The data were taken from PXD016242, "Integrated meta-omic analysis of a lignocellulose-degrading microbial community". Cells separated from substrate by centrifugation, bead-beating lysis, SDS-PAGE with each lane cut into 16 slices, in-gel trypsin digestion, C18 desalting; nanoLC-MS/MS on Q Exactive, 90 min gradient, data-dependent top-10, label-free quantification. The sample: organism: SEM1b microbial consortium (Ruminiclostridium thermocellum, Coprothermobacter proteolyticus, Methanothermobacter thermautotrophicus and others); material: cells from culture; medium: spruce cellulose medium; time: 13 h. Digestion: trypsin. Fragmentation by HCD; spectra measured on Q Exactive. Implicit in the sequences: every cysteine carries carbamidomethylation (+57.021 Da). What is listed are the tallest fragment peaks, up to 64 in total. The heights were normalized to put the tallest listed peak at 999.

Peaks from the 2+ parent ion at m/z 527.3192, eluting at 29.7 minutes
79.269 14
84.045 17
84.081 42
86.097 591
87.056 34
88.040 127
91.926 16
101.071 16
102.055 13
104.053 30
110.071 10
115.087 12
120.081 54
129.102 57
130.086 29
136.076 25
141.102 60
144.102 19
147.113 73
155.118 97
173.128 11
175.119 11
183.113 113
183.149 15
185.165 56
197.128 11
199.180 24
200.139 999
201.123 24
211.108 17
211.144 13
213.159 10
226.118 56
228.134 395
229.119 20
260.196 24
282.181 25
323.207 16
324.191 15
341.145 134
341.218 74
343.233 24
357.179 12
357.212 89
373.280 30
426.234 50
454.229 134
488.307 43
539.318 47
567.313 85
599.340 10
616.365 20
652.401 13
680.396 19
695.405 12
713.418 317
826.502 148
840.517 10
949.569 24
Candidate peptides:
#1 NILPQDLLK - 0.99
Modifications: none | Formula: C48H84N12O14 | Precursor mass error: +0.8 ppm | Explained intensity: 82% | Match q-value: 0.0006 | Source protein: ATP-dependent Clp protease ATP-binding subunit ClpX (clpX, A3DJ11) | Position in protein: 284-292 | Observed mass: 1052.624 Da | Order taken from the database: N1-I2
Identified fragments:
84.045: imm Q-NH3
84.081: imm K-NH3
86.097: imm L/I
87.056: a1+
88.040: imm D
101.071: imm Q
129.102: y1-H2O+
130.086: y1-NH3+
147.113: y1+
183.149: LP-CO internal
200.139: a2+
201.123: DL-CO internal
211.108: b2-NH3+
211.144: LP internal
226.118: PQ internal
228.134: b2+
229.119: DL internal
260.196: y2+
323.207: b3-H2O+
324.191: b3-NH3+
341.145: PQD internal
341.218: b3+
357.179: QDL internal
357.212: y6++
373.280: y3+
454.229: LPQD internal
488.307: y4+
567.313: PQDLL internal
599.340: y5-NH3+
616.365: y5+
695.405: y6-H2O+
713.418: y6+
826.502: y7+